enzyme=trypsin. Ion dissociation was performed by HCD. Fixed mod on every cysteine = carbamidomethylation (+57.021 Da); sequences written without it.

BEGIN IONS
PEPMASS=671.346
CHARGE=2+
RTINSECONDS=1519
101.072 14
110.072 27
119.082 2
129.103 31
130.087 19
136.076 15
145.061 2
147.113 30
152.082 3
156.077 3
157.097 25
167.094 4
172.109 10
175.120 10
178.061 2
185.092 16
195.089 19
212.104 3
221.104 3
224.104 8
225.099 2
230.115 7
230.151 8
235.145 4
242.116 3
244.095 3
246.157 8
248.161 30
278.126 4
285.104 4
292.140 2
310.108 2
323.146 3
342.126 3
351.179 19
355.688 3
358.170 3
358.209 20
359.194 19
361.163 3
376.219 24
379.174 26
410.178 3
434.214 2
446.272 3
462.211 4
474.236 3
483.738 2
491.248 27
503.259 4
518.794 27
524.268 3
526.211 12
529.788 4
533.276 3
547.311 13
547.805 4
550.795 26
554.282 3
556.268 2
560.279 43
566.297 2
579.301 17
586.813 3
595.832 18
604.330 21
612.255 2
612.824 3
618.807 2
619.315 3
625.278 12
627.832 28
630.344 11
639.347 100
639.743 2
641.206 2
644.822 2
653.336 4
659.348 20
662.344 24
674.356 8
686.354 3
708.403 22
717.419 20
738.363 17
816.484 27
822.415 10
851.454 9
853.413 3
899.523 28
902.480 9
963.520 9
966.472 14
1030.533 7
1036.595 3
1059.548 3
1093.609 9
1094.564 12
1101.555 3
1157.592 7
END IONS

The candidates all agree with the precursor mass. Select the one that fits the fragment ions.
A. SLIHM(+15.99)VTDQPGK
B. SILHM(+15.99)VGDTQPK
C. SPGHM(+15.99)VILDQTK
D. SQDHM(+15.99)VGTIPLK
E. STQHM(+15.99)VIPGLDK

Chosen: C (SPGHM(+15.99)VILDQTK). In terms of matched b and y ions, the counts are 2 for A, 2 for B, 21 for C, 2 for D and 2 for E.

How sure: confident, 99%
Labelled peaks: immonium Q 101.072, immonium H 110.072, y(1)-18 129.103, y(1)-17 130.087, y(1) 147.113, a(2) 157.097, internal-GH-28 167.094, b(2) 185.092, internal-GH 195.089, internal-QT-18 212.104, b(3)-18 224.104, internal-QT 230.115, y(2)-18 230.151, b(3) 242.116, internal-DQ 244.095, y(2) 248.161, internal-HM(+15.99) 285.104, internal-PGH 292.140, internal-GHM(+15.99) 342.126, a(4) 351.179, y(3)-18 358.209, y(3)-17 359.194, b(4)-18 361.163, y(3) 376.219, b(4) 379.174, b(5)-64 462.211, b(9)^2 483.738, y(4) 491.248, y(9)-64^2 518.794, b(5) 526.211, y(9)^2 550.795, y(10)^2 579.301, y(11)-64^2 595.832, y(5) 604.330, y(11)-17^2 619.315, b(6) 625.278, y(11)^2 627.832, precursor-64^2 639.347, precursor-18^2 662.344, y(6) 717.419, b(7) 738.363, y(7) 816.484, b(8) 851.454, y(8)-64 899.523, b(9)-64 902.480, y(8) 963.520, b(9) 966.472, b(10)-64 1030.533, y(10)-64 1093.609, y(10) 1157.592